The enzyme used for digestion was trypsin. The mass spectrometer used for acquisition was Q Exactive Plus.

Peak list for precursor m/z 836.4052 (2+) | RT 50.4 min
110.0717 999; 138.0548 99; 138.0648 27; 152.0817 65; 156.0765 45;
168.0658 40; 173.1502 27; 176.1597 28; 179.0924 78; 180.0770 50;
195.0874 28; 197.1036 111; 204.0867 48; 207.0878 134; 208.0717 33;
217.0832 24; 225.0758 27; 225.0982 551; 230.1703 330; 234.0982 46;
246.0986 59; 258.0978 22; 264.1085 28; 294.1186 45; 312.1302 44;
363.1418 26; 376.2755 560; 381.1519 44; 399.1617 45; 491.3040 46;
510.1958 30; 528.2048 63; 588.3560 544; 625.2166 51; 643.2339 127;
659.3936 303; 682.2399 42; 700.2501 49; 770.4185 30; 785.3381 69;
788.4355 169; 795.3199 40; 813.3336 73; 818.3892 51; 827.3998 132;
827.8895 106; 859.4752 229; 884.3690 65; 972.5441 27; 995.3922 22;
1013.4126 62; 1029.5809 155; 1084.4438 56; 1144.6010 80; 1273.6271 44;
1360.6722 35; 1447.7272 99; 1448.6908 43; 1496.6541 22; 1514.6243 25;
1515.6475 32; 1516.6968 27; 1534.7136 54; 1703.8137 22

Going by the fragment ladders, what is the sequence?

The neutral mass is 1670.796 Da for the 2+ precursor at m/z 836.4052.

y series, C-terminal residue first, counted from water plus a proton (19.018):
y1 376.2755: +357.2577 = K(+229.16)
y2 491.3040: +115.0285 = D
y3 588.3560: +97.0520 = P
y4 659.3936: +71.0376 = A
y5 788.4355: +129.0419 = E
y6 859.4752: +71.0397 = A
y7 972.5441: +113.0689 = L/I
y8 1029.5809: +57.0368 = G
y9 1144.6010: +115.0201 = D
y10 1273.6271: +129.0261 = E
y11 1360.6722: +87.0451 = S
Remaining mass between the last y ion and MH+: 311.13 = a gap, left open

b series read N-terminus first; origin at a proton (1.007):
b2 225.0982: +224.0909 = maybe H + S; order not shown
b3 312.1302: +87.0320 = S
b4 399.1617: +87.0315 = S
b5 528.2048: +129.0431 = E
b6 643.2339: +115.0291 = D
b7 700.2501: +57.0162 = G
b8 813.3336: +113.0835 = L/I
b9 884.3690: +71.0354 = A
b10 1013.4126: +129.0436 = E
b11 1084.4438: +71.0312 = A
Remainder from the last b ion to MH+ minus water: 569.35 = a gap, left open

The steps fix {224.0909}SSEDGLAEAPDK(tmt), where a mass stands for residues that they leave open. Mass does not tell L from I, so L stands for either.

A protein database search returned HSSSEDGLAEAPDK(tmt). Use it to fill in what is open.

- HS: calculated 224.091, observed 224.0909
Calculated mass 1670.795 Da; observed 1670.796 Da.

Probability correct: 99%
Fragment matches: 110.07 -> immonium H | 197.10 -> a2 | 207.09 -> b2-H2O | 217.08 -> int(SE) | 225.10 -> b2 | 230.17 -> intact tag | 294.12 -> b3-H2O | 312.13 -> b3 | 376.28 -> y1 | 381.15 -> b4-H2O | 399.16 -> b4 | 491.30 -> y2 | 510.20 -> b5-H2O | 528.20 -> b5 | 588.36 -> y3 | 625.22 -> b6-H2O | 643.23 -> b6 | 659.39 -> y4 | 682.24 -> b7-H2O | 700.25 -> b7 | 770.42 -> y5-H2O | 785.34 -> a8 | 788.44 -> y5 | 795.32 -> b8-H2O | 813.33 -> b8 | 827.40 -> precursor-H2O 2+ | 827.89 -> precursor-NH3 2+ | 859.48 -> y6 | 884.37 -> b9 | 972.54 -> y7 | 995.39 -> b10-H2O | 1013.41 -> b10 | 1029.58 -> y8 | 1084.44 -> b11 | 1144.60 -> y9 | 1273.63 -> y10 | 1360.67 -> y11 | 1447.73 -> y12 | 1534.71 -> y13